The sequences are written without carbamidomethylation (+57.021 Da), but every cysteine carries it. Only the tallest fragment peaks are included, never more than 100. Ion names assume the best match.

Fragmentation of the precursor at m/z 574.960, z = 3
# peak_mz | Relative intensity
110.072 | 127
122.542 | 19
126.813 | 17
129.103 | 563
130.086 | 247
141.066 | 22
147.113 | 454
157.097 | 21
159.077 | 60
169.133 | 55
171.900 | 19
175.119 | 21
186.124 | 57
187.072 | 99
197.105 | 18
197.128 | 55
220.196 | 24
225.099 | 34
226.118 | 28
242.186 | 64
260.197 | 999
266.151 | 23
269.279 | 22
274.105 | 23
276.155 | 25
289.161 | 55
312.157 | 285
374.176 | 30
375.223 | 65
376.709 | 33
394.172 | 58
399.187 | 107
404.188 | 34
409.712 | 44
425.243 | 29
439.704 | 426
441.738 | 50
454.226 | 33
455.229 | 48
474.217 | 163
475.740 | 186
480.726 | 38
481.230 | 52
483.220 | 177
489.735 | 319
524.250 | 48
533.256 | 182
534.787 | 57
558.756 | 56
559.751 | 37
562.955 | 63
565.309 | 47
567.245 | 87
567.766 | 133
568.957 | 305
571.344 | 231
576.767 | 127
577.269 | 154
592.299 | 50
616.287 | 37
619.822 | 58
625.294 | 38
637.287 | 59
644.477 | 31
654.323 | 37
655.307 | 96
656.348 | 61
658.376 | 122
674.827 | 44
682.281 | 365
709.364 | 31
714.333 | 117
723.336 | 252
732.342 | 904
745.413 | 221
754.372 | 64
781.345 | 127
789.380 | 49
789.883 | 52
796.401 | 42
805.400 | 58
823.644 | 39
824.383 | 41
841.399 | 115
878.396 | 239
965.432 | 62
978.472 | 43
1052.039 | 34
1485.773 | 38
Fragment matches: y1 = 147.113; y2 = 260.197; y3 = 375.223; y5 = 571.344; y6 = 658.376; y7 = 745.413; y8++ = 441.738; y10++ = 534.787; y11++ = 592.299; y12++ = 656.348; b6 = 655.307; b7 = 754.372; b8 = 841.399; b9 = 978.472; b9++ = 489.735; b10++ = 533.256; b11++ = 576.767; b12++ = 625.294; b13++ = 674.827; b14++ = 732.342; y1-H2O = 129.103; y1-NH3 = 130.086; y2-H2O = 242.186; b4-H2O = 394.172; b6-H2O = 637.287; b8-NH3 = 824.383; b9-H2O++ = 480.726; b10-H2O++ = 524.250; b11-H2O++ = 567.766; b12-H2O++ = 616.287; b14-H2O++ = 723.336; precursor-H2O+++ = 568.957; int PV-CO = 169.133; int GK = 186.124; int PV = 197.128; int SH = 225.099; int PVD = 312.157; int SPVD = 399.187; imm(H) = 110.072; b11++ 13C = 577.269
Candidates, best first: {"[Gln->pyro-Glu]-QDGKKDVSHSSPVDLK": "firm, 99%"}
Calculated mass: 1721.8584 Da
Intensity explained: 67%
Protein match: Ligand-dependent corepressor (LCOR, Q96JN0)
Precursor neutral mass: 1721.858 Da
Stretches of unproven order: Q1-K4

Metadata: Sample source (organism): Homo sapiens. Proteins were digested with trypsin. Note that fragmentation was by HCD.